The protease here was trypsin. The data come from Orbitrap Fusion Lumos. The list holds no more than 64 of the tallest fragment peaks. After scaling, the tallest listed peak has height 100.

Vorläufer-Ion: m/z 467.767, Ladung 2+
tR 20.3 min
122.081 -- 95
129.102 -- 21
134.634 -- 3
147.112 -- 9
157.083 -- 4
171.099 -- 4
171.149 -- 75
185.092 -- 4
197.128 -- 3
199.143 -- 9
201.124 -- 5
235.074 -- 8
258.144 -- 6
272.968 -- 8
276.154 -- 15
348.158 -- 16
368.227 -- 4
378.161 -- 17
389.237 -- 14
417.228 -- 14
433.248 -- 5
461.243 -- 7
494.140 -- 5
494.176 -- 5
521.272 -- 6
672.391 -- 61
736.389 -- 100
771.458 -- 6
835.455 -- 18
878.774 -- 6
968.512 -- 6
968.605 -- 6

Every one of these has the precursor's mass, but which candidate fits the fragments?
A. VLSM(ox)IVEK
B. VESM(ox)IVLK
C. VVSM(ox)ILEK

Best fit: C
Number of matched b and y ions: 3 for A, 2 for B and 6 for C.

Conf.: very high, 99%
Fragment assignments: 129.102 y1-H2O, 147.112 y1, 171.149 a2, 199.143 b2, 235.074 int. SM(ox), 258.144 y2-H2O, 276.154 y2, 348.158 int. SM(ox)I, 389.237 y3, 461.243 int. SM(ox)IL, 672.391 y6-CH4SO, 736.389 y6, 771.458 y7-CH4SO, 835.455 y7